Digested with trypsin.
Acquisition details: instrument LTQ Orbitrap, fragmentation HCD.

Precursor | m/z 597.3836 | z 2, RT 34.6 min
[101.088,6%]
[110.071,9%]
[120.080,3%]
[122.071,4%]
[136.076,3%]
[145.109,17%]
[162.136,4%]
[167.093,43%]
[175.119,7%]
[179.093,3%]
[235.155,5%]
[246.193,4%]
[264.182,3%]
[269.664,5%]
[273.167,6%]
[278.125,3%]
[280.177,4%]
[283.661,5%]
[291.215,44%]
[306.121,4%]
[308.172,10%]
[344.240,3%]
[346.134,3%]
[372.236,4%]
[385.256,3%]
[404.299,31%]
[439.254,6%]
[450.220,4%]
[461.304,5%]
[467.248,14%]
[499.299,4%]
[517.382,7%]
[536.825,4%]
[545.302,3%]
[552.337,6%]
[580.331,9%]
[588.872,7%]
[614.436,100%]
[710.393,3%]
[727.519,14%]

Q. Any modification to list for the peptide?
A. Yes, namely an iTRAQ 4-plex tag on the N-terminus, carbamidomethylation on H2 and an iTRAQ 4-plex tag on K7.

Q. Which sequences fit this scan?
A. [iTRAQ4plex]-QH[Carbamidomethyl]LPLIK[iTRAQ4plex]
Certainty: fairly confident, 90%
Lower-ranked matches: none

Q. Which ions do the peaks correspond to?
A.
immonium H 110.071
intact tag 145.109
b1 273.167
int(H[Carbamidomethyl]L-28) 280.177
y1 291.215
int(H[Carbamidomethyl]L) 308.172
y2 404.299
a2 439.254
b2-17 450.220
y6^2 461.304
b2 467.248
y3 517.382
a3 552.337
b3 580.331
prec-17^2 588.872
y4 614.436
y5 727.519

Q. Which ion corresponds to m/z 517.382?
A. mz=517.382; ion=y3; description=the last 3 residues (LIK), charge 1+